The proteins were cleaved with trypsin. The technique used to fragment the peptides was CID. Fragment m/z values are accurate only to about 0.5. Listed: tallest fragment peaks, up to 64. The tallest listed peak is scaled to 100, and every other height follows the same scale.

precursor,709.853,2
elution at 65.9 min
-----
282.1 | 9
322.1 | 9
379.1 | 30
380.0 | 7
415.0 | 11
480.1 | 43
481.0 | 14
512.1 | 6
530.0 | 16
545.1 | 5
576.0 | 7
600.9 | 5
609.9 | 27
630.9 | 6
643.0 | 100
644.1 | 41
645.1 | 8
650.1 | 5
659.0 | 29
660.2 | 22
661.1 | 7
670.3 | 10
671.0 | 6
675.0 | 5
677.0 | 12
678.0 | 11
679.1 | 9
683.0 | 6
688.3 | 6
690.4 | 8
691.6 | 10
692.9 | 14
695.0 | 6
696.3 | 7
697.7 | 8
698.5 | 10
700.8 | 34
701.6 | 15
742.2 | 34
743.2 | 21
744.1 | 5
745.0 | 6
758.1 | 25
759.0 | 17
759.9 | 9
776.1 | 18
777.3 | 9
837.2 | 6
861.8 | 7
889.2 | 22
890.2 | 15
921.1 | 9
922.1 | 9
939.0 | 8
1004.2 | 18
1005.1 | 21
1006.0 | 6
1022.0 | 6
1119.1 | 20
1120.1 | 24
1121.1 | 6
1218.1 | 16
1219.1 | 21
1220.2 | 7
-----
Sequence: VTVDDFVYTGFR (99%)
Modified residues: none; Intensity explained: 63%; Bonds covered: 9 of 11; Precursor neutral mass: 1417.691 Da
Assignments:
y(2) 322.1
y(3) 379.1
y(4) 480.1
y(5) 643.0
y(6) 742.2
y(7) 889.2
y(8) 1004.2
y(9) 1119.1
y(10) 1218.1
y(10)^2 609.9
b(4) 415.0
b(5) 530.0
b(6) 677.0
b(7) 776.1
b(8) 939.0
b(3)-18 282.1
b(5)-18 512.1
b(6)-18 659.0
b(7)-18 758.1
b(8)-18 921.1
prec-18^2 700.8
y(3) iso1 380.0
y(4) iso1 481.0
y(5) iso1 644.1
y(6) iso1 743.2
y(7) iso1 890.2